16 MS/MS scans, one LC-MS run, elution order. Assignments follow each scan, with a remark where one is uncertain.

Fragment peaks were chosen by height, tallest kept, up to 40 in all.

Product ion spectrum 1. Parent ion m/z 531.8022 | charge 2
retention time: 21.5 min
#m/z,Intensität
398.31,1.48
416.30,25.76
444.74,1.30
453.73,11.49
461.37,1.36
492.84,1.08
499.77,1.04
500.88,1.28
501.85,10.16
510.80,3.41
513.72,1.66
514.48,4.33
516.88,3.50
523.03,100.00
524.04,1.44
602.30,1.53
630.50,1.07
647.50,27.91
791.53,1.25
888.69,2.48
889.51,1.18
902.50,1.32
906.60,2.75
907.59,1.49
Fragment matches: none
ID: no peptide assigned
Neutral mass: 1061.590 Da

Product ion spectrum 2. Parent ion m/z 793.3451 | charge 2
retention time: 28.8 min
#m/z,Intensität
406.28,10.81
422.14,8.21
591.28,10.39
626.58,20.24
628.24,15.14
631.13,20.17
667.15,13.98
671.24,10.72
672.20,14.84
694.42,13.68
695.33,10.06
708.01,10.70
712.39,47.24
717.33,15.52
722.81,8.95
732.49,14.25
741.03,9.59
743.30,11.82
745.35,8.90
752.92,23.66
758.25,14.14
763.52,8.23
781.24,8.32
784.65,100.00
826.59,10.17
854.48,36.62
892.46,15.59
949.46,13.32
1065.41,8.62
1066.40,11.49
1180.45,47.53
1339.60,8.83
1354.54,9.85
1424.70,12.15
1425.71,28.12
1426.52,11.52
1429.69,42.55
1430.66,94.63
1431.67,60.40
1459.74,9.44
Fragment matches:
m/z 784.65: parent-H2O++
m/z 1180.45: y10
m/z 667.15: b4
m/z 1066.40: y8
m/z 406.28: b1
m/z 1354.54: b9
m/z 1065.41: b7
ID: (tmtpro)-TGGM(ox)C(cam)THC(cam)EGR
Conf.: moderate
Neutral mass: 1584.676 Da

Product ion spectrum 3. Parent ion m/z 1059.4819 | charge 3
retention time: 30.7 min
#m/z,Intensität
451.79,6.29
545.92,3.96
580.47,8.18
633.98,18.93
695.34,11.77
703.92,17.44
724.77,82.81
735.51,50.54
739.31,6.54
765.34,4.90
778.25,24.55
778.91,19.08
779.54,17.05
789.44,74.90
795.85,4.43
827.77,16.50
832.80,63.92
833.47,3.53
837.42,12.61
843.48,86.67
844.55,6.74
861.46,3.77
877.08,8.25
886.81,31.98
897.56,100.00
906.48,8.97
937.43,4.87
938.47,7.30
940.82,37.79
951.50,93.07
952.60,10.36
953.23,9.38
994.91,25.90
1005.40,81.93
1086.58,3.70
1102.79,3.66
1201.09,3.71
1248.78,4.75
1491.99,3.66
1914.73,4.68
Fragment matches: none
ID: unassigned
Neutral mass: 3175.424 Da

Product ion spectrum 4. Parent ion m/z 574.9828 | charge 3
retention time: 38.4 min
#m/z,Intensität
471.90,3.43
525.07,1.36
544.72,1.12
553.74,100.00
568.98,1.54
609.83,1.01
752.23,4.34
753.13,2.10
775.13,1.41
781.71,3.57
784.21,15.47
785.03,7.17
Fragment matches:
m/z 471.90: y5++
ID: (tmtpro)-AEM(ox)ETAYK(tmtpro)R
Conf.: strong
Elemental formula: C62[13C]14H125N15[15N]4O23S
Theoretical neutral mass: 1721.9268 Da
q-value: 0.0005
Neutral mass: 1721.927 Da
Residues whose order the peaks leave open: A1-E4, T5-R9

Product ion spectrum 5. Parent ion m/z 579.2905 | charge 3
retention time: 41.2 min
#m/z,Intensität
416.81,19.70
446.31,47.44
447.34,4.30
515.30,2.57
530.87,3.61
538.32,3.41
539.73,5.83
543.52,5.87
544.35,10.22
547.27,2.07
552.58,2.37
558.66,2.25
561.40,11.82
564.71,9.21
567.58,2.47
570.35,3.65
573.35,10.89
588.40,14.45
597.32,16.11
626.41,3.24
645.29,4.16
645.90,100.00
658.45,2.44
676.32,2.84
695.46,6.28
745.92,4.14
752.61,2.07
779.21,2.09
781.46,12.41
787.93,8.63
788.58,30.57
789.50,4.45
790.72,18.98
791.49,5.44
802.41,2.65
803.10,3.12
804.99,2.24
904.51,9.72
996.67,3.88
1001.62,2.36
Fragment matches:
m/z 645.90: b8++
m/z 446.31: y4
m/z 416.81: y7++
m/z 597.32: y10-H2O++
m/z 588.40: b7++
m/z 781.46: b11++
m/z 561.40: y5
m/z 573.35: parent-H2O+++
m/z 544.35: y5-NH3
m/z 904.51: b5
m/z 695.46: b9++
m/z 447.34: y4 isotope
m/z 745.92: b10++
m/z 530.87: b6++
m/z 626.41: b3
m/z 676.32: y6
ID: (tmtpro)-GYTYDRDDVTAR
Conf.: very strong
Elemental formula: C68[13C]7H115N19[15N]2O26
Theoretical neutral mass: 1734.8498 Da
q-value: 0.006
Protein's organism: Streptomyces venezuelae
Neutral mass: 1734.850 Da
Residues whose order the peaks leave open: G1-T3, Y4-D5

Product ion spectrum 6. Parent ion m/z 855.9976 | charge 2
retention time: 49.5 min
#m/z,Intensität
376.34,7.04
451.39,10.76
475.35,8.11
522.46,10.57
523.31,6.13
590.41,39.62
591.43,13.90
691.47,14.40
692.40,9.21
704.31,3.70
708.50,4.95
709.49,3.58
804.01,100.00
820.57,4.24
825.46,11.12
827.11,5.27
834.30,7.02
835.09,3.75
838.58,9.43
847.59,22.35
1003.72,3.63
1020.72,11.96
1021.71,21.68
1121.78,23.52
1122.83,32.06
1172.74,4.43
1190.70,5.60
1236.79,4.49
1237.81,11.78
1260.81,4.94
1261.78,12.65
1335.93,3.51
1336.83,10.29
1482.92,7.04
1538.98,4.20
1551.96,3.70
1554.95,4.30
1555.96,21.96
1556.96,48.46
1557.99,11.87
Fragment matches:
m/z 590.41: b3
m/z 1121.78: y8
m/z 691.47: b4
m/z 591.43: b3 isotope
m/z 1020.72: y7
m/z 451.39: y1
m/z 522.46: y2
m/z 475.35: b2
m/z 376.34: b1
m/z 708.50: y4
m/z 1260.81: b10
m/z 1236.79: y9
m/z 1172.74: b9-NH3
m/z 1335.93: y10
ID: (tmtpro)-AVDTPSQSVAK(tmtpro)
Conf.: very strong
Elemental formula: C62[13C]14H129N15[15N]4O24
Theoretical neutral mass: 1709.9809 Da
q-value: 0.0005
Protein's organism: Streptomyces venezuelae
Neutral mass: 1709.981 Da
Residues whose order the peaks leave open: P5-Q7, S8-V9

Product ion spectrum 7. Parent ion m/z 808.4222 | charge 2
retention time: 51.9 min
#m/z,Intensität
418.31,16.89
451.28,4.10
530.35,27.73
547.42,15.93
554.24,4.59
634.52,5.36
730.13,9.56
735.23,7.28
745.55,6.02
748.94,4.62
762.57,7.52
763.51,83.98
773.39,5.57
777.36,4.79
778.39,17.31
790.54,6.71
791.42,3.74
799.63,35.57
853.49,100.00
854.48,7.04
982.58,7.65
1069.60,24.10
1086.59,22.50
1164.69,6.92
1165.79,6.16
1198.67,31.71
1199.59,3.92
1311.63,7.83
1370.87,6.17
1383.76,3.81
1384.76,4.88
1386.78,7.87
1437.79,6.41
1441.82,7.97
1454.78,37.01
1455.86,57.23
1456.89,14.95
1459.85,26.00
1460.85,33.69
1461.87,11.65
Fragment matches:
m/z 853.49: y7
m/z 763.51: b4
m/z 799.63: parent-H2O++
m/z 1198.67: y10
m/z 530.35: y4
m/z 1069.60: y9
m/z 1086.59: b7
m/z 418.31: b1
m/z 547.42: b2
m/z 1441.82: b10
m/z 982.58: y8
m/z 854.48: y7 isotope
m/z 1370.87: b9
m/z 745.55: b4-H2O
m/z 634.52: b3
m/z 1199.59: y10 isotope
ID: (tmtpro)-LESEPPEFHAR
Conf.: strong
Elemental formula: C66[13C]7H111N17[15N]2O22
Theoretical neutral mass: 1614.8327 Da
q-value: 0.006
Protein's organism: Streptomyces venezuelae
Neutral mass: 1614.830 Da
Residues whose order the peaks leave open: P5-E7, F8-H9

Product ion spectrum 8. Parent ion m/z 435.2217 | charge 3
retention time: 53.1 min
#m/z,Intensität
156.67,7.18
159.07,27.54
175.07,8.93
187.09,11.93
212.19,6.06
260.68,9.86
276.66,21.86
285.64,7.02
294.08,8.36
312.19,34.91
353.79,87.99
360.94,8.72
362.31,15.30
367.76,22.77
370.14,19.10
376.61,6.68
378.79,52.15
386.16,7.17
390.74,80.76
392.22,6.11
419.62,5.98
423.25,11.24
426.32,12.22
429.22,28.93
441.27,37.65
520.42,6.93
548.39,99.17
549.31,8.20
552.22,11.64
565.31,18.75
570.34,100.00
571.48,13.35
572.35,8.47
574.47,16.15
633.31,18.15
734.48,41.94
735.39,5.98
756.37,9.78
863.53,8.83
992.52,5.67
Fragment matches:
m/z 570.34: y4
m/z 548.39: b2
m/z 378.79: y5++
m/z 734.48: b3
m/z 441.27: y3
m/z 312.19: y2
m/z 159.07: W immonium
m/z 367.76: b3++
m/z 276.66: y4-H2O++
m/z 565.31: b6++
m/z 362.31: b1
m/z 571.48: y4 isotope
m/z 423.25: y3-H2O or b4-H2O++
m/z 756.37: y5
m/z 175.07: y1
m/z 863.53: b4
m/z 549.31: b2 isotope
m/z 156.67: y2++
m/z 285.64: y4++
m/z 520.42: a2
m/z 735.39: b3 isotope
m/z 992.52: b5
ID: (tmtpro)-GWWEEHR
Conf.: very strong
Elemental formula: C54[13C]7H83N15[15N]2O15
Theoretical neutral mass: 1302.6430 Da
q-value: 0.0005
Protein's organism: Streptomyces venezuelae
Neutral mass: 1302.643 Da
Residues whose order the peaks leave open: none

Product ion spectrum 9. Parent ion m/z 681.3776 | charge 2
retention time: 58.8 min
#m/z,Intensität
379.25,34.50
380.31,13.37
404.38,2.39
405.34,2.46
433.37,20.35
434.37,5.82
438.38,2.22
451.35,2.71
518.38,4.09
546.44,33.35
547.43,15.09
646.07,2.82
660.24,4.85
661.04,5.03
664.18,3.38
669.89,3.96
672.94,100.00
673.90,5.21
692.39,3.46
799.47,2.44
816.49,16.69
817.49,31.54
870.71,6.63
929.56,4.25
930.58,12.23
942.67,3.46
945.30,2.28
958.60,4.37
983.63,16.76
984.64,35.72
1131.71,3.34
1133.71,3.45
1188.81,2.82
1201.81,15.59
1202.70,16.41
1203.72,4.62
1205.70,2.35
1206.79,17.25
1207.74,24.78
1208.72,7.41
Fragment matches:
m/z 379.25: y3
m/z 546.44: b2
m/z 433.37: b1
m/z 983.63: b7
m/z 816.49: y8
m/z 547.43: b2 isotope
m/z 434.37: b1 isotope
m/z 929.56: y9
m/z 518.38: a2
m/z 405.34: a1
m/z 799.47: y8-NH3
ID: (tmtpro)-QLPPGADFGR
Conf.: very weak
Neutral mass: 1360.741 Da

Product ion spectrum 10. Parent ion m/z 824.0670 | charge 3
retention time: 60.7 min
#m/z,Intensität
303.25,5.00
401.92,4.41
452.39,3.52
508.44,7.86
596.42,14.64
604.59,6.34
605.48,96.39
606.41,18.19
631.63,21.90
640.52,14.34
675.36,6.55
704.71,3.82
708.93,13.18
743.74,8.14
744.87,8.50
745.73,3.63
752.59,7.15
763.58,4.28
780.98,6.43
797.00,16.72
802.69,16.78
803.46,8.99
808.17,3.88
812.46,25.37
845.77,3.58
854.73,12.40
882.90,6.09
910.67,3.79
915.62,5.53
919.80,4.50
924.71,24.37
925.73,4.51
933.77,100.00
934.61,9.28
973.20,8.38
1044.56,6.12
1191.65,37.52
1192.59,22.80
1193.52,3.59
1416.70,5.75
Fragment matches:
m/z 933.77: b14++
m/z 605.48: y3
m/z 1191.65: b7
m/z 924.71: b14-H2O++
m/z 1192.59: b7 isotope
m/z 631.63: y10-H2O++
m/z 606.41: y3 isotope
m/z 802.69: y6-H2O
m/z 596.42: b7++
m/z 640.52: y10++
m/z 708.93: b9++
m/z 854.73: b12++
m/z 973.20: b15-H2O++
m/z 743.74: b10-H2O++
m/z 508.44: y2
m/z 752.59: b10++
m/z 1044.56: b6
m/z 882.90: b13++
m/z 1416.70: b9
m/z 303.25: y3++
m/z 763.58: y5
m/z 452.39: b1
ID: (tmtpro)-FDM(ox)SDQM(ox)PQSFGGTPGK(tmtpro)
Conf.: strong
Elemental formula: C94[13C]14H166N22[15N]4O35S2
Theoretical neutral mass: 2469.1801 Da
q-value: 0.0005
Protein's organism: Streptomyces venezuelae
Neutral mass: 2469.179 Da
Residues whose order the peaks leave open: D2-Q6, P8-Q9, F11-G12, G16-K17

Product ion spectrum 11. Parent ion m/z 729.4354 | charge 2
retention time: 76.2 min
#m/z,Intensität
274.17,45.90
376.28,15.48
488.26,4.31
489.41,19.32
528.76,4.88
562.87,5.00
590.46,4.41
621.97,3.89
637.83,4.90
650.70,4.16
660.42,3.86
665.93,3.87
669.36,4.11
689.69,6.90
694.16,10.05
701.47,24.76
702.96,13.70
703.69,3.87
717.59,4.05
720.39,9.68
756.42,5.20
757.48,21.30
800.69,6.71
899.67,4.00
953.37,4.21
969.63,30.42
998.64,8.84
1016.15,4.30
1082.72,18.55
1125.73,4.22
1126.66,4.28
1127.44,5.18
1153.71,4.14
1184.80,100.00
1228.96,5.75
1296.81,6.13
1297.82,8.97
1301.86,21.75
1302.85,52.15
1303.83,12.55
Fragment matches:
m/z 1184.80: b9
m/z 274.17: y2
m/z 969.63: y9
m/z 701.47: b4
m/z 757.48: y7
m/z 489.41: b2
m/z 1082.72: y10
m/z 376.28: b1
m/z 720.39: parent-H2O++
m/z 998.64: b7
m/z 800.69: b5
m/z 899.67: b6
ID: (tmtpro)-ALPDVVVADVR
Conf.: strong
Elemental formula: C59[13C]7H113N15[15N]2O19
Theoretical neutral mass: 1456.8574 Da
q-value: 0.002
Neutral mass: 1456.856 Da
Residues whose order the peaks leave open: P3-D4, A8-D9, V10-R11

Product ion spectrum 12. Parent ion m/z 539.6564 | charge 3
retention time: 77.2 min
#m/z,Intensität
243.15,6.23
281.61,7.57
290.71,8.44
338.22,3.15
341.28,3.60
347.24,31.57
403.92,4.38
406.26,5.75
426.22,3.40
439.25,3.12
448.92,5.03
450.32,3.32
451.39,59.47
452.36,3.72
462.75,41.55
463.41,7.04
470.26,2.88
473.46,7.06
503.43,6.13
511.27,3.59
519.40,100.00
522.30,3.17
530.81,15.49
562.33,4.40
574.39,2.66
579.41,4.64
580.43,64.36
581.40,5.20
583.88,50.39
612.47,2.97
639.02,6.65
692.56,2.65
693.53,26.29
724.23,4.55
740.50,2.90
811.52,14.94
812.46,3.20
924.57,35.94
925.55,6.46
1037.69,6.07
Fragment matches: none
ID: no peptide assigned
Neutral mass: 1615.947 Da

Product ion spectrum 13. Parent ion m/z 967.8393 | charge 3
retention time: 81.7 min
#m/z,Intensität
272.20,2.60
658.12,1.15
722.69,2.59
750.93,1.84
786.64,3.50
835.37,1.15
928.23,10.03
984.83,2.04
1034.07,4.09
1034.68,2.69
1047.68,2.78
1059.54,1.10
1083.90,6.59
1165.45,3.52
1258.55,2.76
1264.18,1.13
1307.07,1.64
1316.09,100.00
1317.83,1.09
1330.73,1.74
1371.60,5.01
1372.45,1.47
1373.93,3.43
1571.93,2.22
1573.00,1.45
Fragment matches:
m/z 1316.09: b22++
m/z 928.23: b15++
m/z 1083.90: b18++
m/z 1034.07: b17++
m/z 1165.45: b19++
m/z 786.64: b12++
m/z 1047.68: y9
m/z 1258.55: b21++
m/z 272.20: y2
m/z 722.69: b10++
m/z 1571.93: b12
m/z 984.83: b16++
m/z 1330.73: y12
m/z 1573.00: b12 isotope
ID: (tmtpro)-AWLGRPSLEEGAPADLVVYGEDPR
Conf.: strong
Elemental formula: C124[13C]7H202N32[15N]2O40
Theoretical neutral mass: 2900.4993 Da
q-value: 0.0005
Protein's organism: Streptomyces venezuelae
Neutral mass: 2900.496 Da
Residues whose order the peaks leave open: A1-E10, G11-A12, P13-D15, G20-E21, P23-R24

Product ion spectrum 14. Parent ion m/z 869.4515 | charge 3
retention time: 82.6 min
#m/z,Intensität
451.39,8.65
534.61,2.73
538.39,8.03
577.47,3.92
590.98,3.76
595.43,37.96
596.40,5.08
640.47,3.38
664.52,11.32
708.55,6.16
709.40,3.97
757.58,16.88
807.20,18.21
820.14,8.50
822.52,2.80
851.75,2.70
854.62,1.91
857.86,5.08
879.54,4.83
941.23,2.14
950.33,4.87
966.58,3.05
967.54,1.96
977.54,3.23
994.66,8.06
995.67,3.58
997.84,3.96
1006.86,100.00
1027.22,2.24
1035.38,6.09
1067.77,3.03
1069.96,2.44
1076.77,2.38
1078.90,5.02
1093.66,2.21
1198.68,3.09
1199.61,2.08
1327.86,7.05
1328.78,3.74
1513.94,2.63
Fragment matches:
m/z 1006.86: b16++
m/z 595.43: y3
m/z 807.20: b12++
m/z 757.58: b11++
m/z 664.52: b10++
m/z 451.39: y1
m/z 994.66: y7
m/z 538.39: y2
m/z 708.55: y4
m/z 596.40: y3 isotope
m/z 879.54: y6
m/z 577.47: y3-H2O
m/z 590.98: b9-H2O++
m/z 995.67: y7 isotope
m/z 640.47: y9++
m/z 977.54: y7-NH3
m/z 1198.68: b9
m/z 966.58: b7
m/z 1067.77: b8
m/z 822.52: y5
m/z 1093.66: y8
m/z 1199.61: b9 isotope
m/z 967.54: b7 isotope
ID: (tmtpro)-AVAYEGATMEWVDGNIGSK(tmtpro)
Conf.: very strong
Elemental formula: C103[13C]14H182N24[15N]4O36S
Theoretical neutral mass: 2605.3343 Da
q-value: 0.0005
Protein's organism: Streptomyces venezuelae
Neutral mass: 2605.333 Da
Residues whose order the peaks leave open: A1-A7

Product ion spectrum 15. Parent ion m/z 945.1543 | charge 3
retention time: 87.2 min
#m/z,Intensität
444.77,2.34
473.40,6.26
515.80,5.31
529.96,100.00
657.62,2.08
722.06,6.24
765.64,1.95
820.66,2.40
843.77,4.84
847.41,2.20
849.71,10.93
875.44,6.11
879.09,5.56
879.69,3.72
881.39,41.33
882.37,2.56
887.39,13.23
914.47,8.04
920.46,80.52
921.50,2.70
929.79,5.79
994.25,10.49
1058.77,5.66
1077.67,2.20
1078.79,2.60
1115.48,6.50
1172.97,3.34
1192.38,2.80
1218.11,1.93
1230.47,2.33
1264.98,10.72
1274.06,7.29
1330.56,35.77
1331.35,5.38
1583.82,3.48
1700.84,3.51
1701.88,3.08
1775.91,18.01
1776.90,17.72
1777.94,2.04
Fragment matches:
m/z 529.96: b7++
m/z 920.46: b15-H2O++
m/z 1330.56: b22++
m/z 1775.91: y17
m/z 1776.90: y17 isotope
m/z 1264.98: b21-H2O++ or b21-NH3++
m/z 994.25: b16++
m/z 1115.48: b18++
m/z 473.40: b6++
m/z 722.06: b11++
m/z 929.79: b15++
m/z 879.09: b14++
m/z 1172.97: b19++
m/z 444.77: b5++
m/z 1230.47: b20++
m/z 1077.67: y10
m/z 847.41: y8
m/z 657.62: b10++
ID: (tmtpro)-RAQDLGIPGTESNLTEELDDSLVG
Conf.: very strong
Elemental formula: C113[13C]7H198N30[15N]2O46
Theoretical neutral mass: 2832.4314 Da
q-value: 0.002
Protein's organism: Streptomyces venezuelae
Neutral mass: 2832.441 Da
Residues whose order the peaks leave open: R1-L5, P8-T10, S12-L14, E17-L18, S21-L22, V23-G24

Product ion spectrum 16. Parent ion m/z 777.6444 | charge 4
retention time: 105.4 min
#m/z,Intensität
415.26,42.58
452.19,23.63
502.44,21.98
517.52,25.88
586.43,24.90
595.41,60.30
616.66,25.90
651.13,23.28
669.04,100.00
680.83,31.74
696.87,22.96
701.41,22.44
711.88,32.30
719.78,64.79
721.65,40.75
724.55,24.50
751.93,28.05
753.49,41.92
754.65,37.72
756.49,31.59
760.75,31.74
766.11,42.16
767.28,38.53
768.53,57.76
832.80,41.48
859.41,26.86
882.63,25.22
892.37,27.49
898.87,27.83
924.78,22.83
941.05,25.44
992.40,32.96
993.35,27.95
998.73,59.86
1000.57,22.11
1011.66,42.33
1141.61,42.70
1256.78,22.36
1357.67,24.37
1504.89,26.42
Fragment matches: none
ID: unassigned
Neutral mass: 3106.548 Da

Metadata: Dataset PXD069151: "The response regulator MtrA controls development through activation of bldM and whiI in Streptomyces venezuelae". organism=Streptomyces venezuelae. Mycelium from 5-day agar colonies lysed (SDS, French press, boiling), methanol/chloroform precipitated, trypsin digested, TMT16plex (12 channels) labelled, pooled, high-pH reversed-phase fractionated, analysed on Orbitrap Eclipse with RTS. Recorded for this sample: strain: NRRL B-65442; material: mycelium from agar colonies; time: 5 days; mixed channels: wild type and mtrA deletion, each on MYM agar and R2YE agar; genome: NZ_CP018074.1. The proteins had been digested by trypsin. The instrument was Orbitrap Eclipse, and the fragmentation method was CID. Fragment m/z values are accurate only to about 0.5.